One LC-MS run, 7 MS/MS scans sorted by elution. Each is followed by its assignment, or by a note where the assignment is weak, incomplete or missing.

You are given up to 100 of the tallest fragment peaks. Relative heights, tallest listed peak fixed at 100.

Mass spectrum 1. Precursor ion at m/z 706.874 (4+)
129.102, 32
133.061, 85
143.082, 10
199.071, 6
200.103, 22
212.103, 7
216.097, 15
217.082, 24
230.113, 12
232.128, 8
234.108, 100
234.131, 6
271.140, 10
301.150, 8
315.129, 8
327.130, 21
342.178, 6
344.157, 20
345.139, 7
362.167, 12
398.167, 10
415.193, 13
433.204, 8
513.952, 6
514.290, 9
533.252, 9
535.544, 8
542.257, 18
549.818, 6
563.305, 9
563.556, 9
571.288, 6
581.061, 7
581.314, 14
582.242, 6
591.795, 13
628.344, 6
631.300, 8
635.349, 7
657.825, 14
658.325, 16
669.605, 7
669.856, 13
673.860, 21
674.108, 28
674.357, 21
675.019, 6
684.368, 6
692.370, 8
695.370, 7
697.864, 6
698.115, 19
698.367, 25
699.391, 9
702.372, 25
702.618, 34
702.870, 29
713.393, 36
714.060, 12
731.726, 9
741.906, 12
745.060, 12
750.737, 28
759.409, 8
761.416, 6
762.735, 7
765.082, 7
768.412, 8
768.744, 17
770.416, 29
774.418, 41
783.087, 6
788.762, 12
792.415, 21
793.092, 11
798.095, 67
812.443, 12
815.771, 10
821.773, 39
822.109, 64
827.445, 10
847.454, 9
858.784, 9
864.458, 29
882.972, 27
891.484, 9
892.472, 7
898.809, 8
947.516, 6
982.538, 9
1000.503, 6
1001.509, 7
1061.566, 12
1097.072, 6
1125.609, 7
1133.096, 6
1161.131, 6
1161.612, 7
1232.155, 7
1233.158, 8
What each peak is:
y1 +N: 133.061
y2 +T: 234.108
y3 +Q: 362.167
y4 +A: 433.204
b10++: 549.818
b13++ +GGG: 635.349
b15++ +GV: 713.393
b16++ +G: 741.906
b17++ +G: 770.416
b17+++: 513.952
b19++ +PG: 847.454
b20++ +A: 882.972
b23+++ +KSA: 684.368
b24++ +A: 1061.566
b25++ +Q: 1125.609
b25+++: 750.737
b26+++ +A: 774.418
b27+++ +A: 798.095
b28++ +A: 1232.155
b28+++: 821.773
b29+++ +Q: 864.458
y2-H2O: 216.097
y2-NH3: 217.082
y3-H2O: 344.157
y3-NH3: 345.139
y4-H2O: 415.193
b17-H2O++: 761.416
precursor-H2O++++: 702.372
precursor-NH3++++: 702.618
int. AA: 143.082
int. AQ: 200.103
int. GGP: 212.103
int. QT: 230.113
int. AAQ: 271.140
int. AQT: 301.150
int. AEN: 315.129
int. AAQA: 342.178
b17+++ M+1: 514.290
precursor-NH3++++ M+1: 702.870
b28+++ M+1: 822.109
Rank 1: KAAENKKKEAGGGGVGGPGAKSAAQAAAQTN
Chance of being right: 0.99
Mods: none
Taxon: Homo sapiens

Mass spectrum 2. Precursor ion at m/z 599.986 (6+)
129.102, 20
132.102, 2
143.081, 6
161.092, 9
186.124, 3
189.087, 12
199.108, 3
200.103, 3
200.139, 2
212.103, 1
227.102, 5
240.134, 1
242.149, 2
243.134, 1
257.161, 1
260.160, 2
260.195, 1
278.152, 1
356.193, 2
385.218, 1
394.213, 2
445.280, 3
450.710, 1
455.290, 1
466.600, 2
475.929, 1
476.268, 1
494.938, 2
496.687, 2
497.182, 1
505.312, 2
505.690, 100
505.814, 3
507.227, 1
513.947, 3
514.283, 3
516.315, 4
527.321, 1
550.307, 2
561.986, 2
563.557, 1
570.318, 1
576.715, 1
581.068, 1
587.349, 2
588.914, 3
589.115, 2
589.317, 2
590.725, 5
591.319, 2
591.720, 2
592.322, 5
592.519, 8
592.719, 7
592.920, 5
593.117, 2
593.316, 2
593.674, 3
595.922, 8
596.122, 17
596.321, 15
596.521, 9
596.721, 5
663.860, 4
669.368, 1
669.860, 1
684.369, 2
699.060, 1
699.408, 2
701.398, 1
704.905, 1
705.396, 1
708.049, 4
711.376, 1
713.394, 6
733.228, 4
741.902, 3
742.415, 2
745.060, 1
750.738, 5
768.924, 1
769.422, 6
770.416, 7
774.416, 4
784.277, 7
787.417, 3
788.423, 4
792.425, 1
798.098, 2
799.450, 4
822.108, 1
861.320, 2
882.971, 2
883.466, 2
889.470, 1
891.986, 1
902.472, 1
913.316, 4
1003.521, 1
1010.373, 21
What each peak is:
y1 +L: 132.102
y2 +Q: 260.160
y4 +GK: 445.280
y5 +A: 516.315
y6 +A: 587.349
y7 +N: 701.398
y8 +S: 788.423
y9 +N: 902.472
y10 +T: 1003.521
b2 +KA: 200.139
b14++: 663.860
b15++ +V: 713.394
b15+++: 475.929
b16++ +G: 741.902
b16+++: 494.938
b17++ +G: 770.416
b17+++: 513.947
b20++ +PGA: 882.971
b23+++ +KSA: 684.369
b24+++ +A: 708.049
b25+++ +Q: 750.738
b26+++ +A: 774.416
b27+++ +A: 798.098
y2-H2O: 242.149
y2-NH3: 243.134
y6-NH3: 570.318
b15+++ M+1: 476.268
b17+++ M+1: 514.283
b20++ M+1: 883.466
Rank 1: KAAENKKKEAGGGGVGGPGAKSAAQAAAQTNSNAAGKQL as its M+1 isotope
Chance of being right: 0.98
Mods: none
Taxon: Homo sapiens

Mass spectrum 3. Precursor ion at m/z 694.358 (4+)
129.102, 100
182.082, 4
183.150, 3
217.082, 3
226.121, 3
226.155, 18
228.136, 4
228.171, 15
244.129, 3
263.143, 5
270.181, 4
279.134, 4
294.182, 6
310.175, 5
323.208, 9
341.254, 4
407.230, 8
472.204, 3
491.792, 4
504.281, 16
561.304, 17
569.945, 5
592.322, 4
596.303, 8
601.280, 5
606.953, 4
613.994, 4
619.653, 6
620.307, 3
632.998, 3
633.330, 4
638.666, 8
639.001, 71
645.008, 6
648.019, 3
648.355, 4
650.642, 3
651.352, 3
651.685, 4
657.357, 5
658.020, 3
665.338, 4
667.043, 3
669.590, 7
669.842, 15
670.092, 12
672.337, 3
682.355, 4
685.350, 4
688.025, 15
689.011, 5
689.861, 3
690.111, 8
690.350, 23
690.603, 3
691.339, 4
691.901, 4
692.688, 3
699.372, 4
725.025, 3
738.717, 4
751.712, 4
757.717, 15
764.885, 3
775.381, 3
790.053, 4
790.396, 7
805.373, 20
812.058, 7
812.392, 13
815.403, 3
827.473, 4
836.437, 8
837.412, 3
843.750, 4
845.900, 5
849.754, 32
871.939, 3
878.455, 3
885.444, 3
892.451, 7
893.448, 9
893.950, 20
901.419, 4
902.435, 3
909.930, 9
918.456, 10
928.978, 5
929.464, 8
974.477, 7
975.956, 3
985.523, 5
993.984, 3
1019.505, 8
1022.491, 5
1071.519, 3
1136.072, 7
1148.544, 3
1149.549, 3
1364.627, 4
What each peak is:
y1 +Y: 182.082
y2 +K: 310.175
y3 +P: 407.230
y4 +P: 504.281
y5 +G: 561.304
y6 +E: 690.350
y7 +D: 805.373
y8 +L: 918.456
y9 +T: 1019.505
y10 +E: 1148.544
y12 +SE: 1364.627
y17++: 974.477
y18+++ +K: 692.688
y21+++ +NED: 812.058
y22+++ +L: 849.754
y23+++ +K: 892.451
y23++++: 669.590
b2 +VK: 228.171
b3 +L: 341.254
b6 +NED: 699.372
b7 +K: 827.473
b15++: 878.455
b16++ +T: 928.978
b16+++: 619.653
b17++ +L: 985.523
b17+++: 657.357
b19+++ +DE: 738.717
b20++ +G: 1136.072
b20+++: 757.717
y4-NH3++: 244.129
y6-H2O: 672.337
y8-NH3: 901.419
precursor-H2O++++: 689.861
precursor-NH3++++: 690.111
int. PPK: 323.208
int. LNED: 472.204
y23++++ M+1: 669.842
y23++++ M+2: 670.092
y21+++ M+1: 812.392
y10 M+1: 1149.549
Rank 1: VKLNEDKPKETKSEETLDEGPPKY
Chance of being right: 0.99
Mods: none
Taxon: Homo sapiens

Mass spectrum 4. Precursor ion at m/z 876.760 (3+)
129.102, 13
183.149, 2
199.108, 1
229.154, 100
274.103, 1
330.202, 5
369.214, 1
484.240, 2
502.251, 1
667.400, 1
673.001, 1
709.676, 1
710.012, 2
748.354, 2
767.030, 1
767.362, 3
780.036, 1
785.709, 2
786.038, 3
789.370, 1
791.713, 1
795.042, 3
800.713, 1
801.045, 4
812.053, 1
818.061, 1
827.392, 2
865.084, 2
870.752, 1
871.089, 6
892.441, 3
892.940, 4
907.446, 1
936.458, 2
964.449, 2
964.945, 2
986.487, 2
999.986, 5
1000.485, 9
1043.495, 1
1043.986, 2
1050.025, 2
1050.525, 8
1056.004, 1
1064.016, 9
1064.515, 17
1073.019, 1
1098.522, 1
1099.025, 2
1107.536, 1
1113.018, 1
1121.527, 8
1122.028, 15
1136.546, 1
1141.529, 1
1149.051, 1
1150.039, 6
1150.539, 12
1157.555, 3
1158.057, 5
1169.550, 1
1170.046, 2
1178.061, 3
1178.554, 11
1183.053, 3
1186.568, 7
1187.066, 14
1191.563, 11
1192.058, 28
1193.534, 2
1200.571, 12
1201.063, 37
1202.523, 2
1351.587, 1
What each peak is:
y2 +PL: 229.154
y3 +T: 330.202
y5 +N[Deamidated]G: 502.251
y22++: 1157.555
b11: 1050.525
b17++: 892.441
b19++ +SQ: 999.986
b20++ +Q: 1064.016
b21++ +N[Deamidated]: 1121.527
b22++ +G: 1150.039
b23++ +T: 1200.571
y4-H2O: 369.214
y5-H2O: 484.240
y8-H2O: 827.392
y22-NH3++: 1149.051
b21-NH3++: 1113.018
b22-NH3++: 1141.529
b23-H2O++: 1191.563
b23-NH3++: 1192.058
precursor-H2O+++: 870.752
precursor-NH3+++: 871.089
int. TP: 199.108
int. GDT: 274.103
b17++ M+1: 892.940
b19++ M+1: 1000.485
b20++ M+1: 1064.515
b21++ M+1: 1122.028
b22++ M+1: 1150.539
y22++ M+1: 1158.057
Rank 1: GEKPVRPGGGDTSPRYESQQN[Deamidated]GTPL
Chance of being right: 0.90
Mods: deamidation on N21
Taxon: Homo sapiens

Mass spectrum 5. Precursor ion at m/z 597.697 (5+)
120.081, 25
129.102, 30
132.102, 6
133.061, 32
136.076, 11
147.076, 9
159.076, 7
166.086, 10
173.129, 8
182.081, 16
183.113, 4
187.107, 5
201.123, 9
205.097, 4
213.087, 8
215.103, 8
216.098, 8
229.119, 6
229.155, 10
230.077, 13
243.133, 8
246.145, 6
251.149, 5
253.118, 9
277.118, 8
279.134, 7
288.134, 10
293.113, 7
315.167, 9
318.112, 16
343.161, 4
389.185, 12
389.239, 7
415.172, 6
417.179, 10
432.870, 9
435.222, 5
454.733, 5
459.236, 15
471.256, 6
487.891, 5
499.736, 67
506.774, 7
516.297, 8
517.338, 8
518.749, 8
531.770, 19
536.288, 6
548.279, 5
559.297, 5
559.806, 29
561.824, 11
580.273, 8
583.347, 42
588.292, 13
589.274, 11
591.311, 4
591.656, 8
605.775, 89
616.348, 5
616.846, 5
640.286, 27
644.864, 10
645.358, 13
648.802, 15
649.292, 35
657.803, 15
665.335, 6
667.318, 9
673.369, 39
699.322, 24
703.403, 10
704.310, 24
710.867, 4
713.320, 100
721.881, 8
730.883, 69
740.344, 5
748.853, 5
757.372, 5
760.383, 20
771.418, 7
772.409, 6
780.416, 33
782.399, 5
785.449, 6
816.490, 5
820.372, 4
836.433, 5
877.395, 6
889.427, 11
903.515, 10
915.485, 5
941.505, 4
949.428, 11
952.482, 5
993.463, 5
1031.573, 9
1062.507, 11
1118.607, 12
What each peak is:
y1 +L: 132.102
y3 +KE: 389.239
y4 +K: 517.338
y6 +GE: 703.403
y7 +L: 816.490
y8 +S: 903.515
y10 +GA: 1031.573
y10++: 516.297
y11 +S: 1118.607
y11++: 559.806
y12++ +L: 616.348
y13++ +G: 644.864
y14++ +G: 673.369
y15++ +D: 730.883
y16++ +V: 780.416
y28+++: 952.482
b7: 782.399
b8++ +S: 435.222
b9++ +E: 499.736
b11++ +PD: 605.775
b12++ +S: 649.292
b13++ +Q: 713.320
b15++ +VD: 820.372
b17++ +GG: 877.395
y2-H2O: 243.133
y15-H2O++: 721.881
y16-H2O++: 771.418
b12-H2O++: 640.286
b13-H2O++: 704.310
int. AS: 159.076
int. LS-CO: 173.129
int. LS-H2O: 183.113
int. VD-CO: 187.107
int. LS: 201.123
int. PD: 213.087
int. VD: 215.103
int. SQ: 216.098
int. DGG: 230.077
int. SQV: 315.167
int. QVD: 343.161
y12++ M+1: 616.846
Rank 1: ERREGPGSEPDSQVDGGLSGASLGEKKEL
Chance of being right: 0.99
Mods: none
Taxon: Homo sapiens

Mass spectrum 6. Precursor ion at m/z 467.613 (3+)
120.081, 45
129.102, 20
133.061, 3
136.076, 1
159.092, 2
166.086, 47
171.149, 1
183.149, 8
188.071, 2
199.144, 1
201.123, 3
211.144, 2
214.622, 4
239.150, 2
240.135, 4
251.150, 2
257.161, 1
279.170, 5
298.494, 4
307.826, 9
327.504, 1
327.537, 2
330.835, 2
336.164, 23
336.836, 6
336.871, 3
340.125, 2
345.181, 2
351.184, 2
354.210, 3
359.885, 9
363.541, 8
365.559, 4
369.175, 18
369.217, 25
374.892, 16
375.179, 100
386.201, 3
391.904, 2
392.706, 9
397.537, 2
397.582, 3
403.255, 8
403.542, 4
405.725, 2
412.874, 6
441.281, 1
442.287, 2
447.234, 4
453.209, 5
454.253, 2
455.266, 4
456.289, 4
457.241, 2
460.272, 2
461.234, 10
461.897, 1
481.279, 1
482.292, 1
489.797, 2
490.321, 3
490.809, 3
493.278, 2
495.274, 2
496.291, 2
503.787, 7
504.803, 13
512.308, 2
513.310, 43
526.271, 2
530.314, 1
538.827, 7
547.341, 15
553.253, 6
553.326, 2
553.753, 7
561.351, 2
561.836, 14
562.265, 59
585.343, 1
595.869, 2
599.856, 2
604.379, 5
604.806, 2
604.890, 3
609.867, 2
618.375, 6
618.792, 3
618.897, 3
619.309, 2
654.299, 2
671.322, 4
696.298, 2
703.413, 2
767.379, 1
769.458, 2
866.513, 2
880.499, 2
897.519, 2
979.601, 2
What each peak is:
y1 +F: 166.086
y2 +L: 279.170
b2 +KQ: 257.161
b3 +E: 386.201
b4 +A: 457.241
b8++: 456.289
b9++ +N: 513.310
b10++ +P: 561.836
b11++ +L: 618.375
b2-H2O: 239.150
b2-NH3: 240.135
b2-H2O++: 120.081
b3-NH3: 369.175
b10-NH3++: 553.326
b11-NH3++: 609.867
int. KVVN: 441.281
Rank 1: KQEAKKVVNPLF
Chance of being right: 0.99
Mods: none
Taxon: Homo sapiens

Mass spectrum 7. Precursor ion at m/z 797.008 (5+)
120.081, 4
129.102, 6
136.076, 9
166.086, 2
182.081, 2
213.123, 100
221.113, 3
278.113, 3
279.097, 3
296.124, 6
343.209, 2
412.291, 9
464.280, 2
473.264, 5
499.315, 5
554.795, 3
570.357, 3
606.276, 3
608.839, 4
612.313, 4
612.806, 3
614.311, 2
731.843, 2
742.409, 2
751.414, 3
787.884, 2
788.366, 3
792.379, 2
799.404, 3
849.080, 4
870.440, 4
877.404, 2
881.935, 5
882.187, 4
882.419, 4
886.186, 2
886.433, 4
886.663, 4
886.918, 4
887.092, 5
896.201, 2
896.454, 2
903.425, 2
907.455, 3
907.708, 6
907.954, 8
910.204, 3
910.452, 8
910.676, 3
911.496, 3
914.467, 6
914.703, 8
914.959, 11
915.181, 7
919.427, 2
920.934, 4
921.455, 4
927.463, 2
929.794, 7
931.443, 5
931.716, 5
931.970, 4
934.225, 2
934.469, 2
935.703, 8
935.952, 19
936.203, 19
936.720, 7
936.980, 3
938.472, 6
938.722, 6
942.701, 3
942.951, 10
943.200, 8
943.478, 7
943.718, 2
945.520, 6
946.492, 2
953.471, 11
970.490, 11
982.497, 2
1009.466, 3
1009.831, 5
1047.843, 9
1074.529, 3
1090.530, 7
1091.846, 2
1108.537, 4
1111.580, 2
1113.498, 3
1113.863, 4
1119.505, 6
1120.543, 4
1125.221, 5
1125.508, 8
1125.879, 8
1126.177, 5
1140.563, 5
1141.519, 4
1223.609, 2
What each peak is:
y2 +PP: 213.123
b3 +SVR: 343.209
b10: 1111.580
b14++: 792.379
b16+++ +KE: 614.311
b17++ +V: 970.490
b20++ +PQD: 1140.563
b22+++ +QH: 849.080
b24+++ +LE: 929.794
b25+++ +A: 953.471
b28+++ +PAD: 1047.843
b29+++ +Q: 1090.530
b19-NH3++: 1074.529
int. KGLL: 412.291
Rank 1: SVRPQTALEENETQKEVPQDQHLEAPADQSKGLLPP as its M+1 isotope
Chance of being right: 0.80

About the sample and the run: The sample comes from Homo sapiens. Anti-HA immunoprecipitation from HEK 293T cells; S-trap digestion with chymotrypsin, reduction and alkylation, Oasis HLB cleanup; nanoAcquity nanoLC on Q Exactive Plus, DDA Top10; Proteome Discoverer search for arginine methylation. Enzyme used for proteolysis: chymotrypsin. Frag. method: HCD.